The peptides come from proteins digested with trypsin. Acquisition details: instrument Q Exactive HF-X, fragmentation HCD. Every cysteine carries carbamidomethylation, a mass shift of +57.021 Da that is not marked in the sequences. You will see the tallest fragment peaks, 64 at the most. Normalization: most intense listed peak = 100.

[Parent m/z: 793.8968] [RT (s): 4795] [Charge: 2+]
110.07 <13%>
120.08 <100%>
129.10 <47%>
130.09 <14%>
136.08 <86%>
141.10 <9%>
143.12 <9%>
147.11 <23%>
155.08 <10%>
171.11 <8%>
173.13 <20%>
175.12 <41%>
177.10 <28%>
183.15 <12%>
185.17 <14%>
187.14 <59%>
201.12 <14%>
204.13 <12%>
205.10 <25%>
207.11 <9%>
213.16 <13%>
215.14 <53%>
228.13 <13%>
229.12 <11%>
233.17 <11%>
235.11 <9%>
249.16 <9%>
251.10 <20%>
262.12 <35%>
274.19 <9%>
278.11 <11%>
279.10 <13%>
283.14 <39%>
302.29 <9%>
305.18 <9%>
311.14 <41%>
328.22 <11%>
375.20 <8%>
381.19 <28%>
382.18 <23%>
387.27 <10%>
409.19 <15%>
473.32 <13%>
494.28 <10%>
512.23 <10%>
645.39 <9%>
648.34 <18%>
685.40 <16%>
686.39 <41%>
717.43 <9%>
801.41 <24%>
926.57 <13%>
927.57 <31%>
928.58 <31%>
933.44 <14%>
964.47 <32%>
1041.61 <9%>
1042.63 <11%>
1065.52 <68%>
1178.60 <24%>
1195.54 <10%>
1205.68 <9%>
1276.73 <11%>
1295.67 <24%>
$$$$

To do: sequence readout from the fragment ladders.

Precursor m/z = 793.8968, charge = 2+, neutral mass = 1585.779 Da.

y ions in order from the C-terminus, measured from water plus a proton (19.018):
y1 175.12: +156.10 = R
y2 274.19: +99.07 = V
y3 387.27: +113.08 = L/I
y(n) 686.39: +299.12 = a gap (residues unknown)
y(n) 801.41: +115.02 = D
y(n) 964.47: +163.06 = Y
y(n) 1065.52: +101.05 = T
y(n) 1178.60: +113.08 = L/I
Last y ion to MH+: 408.19 = a gap (residues unknown)

We read the b series from the N-terminus, starting from a proton (1.007):
b2 205.10: +204.09 = perhaps F + G (order unknown)
b3 262.12: +57.02 = G
b4 409.19: +147.07 = F

These steps get as far as <204.09>GFLTYD<299.12>LVR, leaving the gaps open. Each L may be isoleucine.

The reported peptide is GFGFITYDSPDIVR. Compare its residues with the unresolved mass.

204.09: GF, 204.090 by calculation
299.12: SPD, 299.112 by calculation
Its calculated mass is 1585.778 Da, and the precursor gives 1585.779.

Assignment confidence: 99%
Identified fragments:
m/z 120.08: imm F
m/z 136.08: imm Y
m/z 175.12: y1
m/z 177.10: a2
m/z 205.10: b2
m/z 262.12: b3
m/z 274.19: y2
m/z 381.19: a4
m/z 387.27: y3
m/z 409.19: b4
m/z 686.39: y6
m/z 801.41: y7
m/z 964.47: y8
m/z 1065.52: y9
m/z 1178.60: y10
Likely interfering peptide: FYAYNPLAGGLLTGK, 2+, precursor 792.92. Ions: y1 147.11, y2 204.13, y3 305.18, b2 311.14, b3 382.18, y7 645.39, y10 926.57